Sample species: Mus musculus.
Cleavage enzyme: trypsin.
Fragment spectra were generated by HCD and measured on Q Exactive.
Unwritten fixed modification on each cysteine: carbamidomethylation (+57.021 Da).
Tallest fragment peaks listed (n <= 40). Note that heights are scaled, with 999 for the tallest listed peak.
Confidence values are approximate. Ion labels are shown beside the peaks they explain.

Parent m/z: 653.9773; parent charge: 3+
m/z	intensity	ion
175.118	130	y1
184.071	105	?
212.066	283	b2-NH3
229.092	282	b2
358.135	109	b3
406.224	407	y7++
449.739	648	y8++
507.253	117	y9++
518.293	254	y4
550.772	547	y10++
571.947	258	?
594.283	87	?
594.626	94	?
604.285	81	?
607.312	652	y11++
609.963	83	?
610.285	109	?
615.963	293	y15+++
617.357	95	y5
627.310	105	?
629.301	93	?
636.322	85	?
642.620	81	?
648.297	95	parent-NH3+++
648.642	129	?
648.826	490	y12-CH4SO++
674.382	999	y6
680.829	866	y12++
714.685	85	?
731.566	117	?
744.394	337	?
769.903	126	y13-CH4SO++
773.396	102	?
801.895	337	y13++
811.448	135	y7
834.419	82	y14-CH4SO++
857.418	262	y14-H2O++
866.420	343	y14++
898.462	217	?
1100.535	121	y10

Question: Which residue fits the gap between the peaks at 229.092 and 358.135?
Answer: The spacing of 129.043 matches glutamate (E), whose residue mass is 129.043.

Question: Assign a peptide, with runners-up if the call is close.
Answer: NNEK(gg)M(ox)LSDSHGVETIR
Reliability: near certain